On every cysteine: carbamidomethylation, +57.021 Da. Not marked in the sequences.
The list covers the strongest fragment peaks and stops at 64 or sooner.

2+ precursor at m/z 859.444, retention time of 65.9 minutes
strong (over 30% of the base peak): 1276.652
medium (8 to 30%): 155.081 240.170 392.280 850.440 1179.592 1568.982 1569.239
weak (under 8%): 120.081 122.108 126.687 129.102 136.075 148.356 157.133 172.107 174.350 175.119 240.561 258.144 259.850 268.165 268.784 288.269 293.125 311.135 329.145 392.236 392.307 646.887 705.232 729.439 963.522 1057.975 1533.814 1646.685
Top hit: SSPGIPSEIGLFATADR
Confidence: 90%
Other contenders: nothing close
Modified residues: none | Chemical formula: C75H120N20O26 | Matched intensity: 57% | Residues the ladder does not order: S1-G4, S7-E8, G10-D16
Matched peaks:
m/z 120.081: Imm-F
m/z 155.081: internal PG
m/z 175.119: y1
m/z 268.165: internal PGI
m/z 311.135: b4-H2O
m/z 329.145: b4
m/z 850.440: y8
m/z 963.522: y9
m/z 1179.592: y11
m/z 1276.652: y12

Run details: Species sampled: Schistosoma mansoni. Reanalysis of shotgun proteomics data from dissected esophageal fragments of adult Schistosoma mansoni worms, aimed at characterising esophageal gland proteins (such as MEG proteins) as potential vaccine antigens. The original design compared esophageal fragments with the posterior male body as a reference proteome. Conditions of this sample: material: esophageal fragment of adult worm; time: adult, 45 days after mouse infection. Digestion protease: trypsin. Instrument = Q Exactive HF.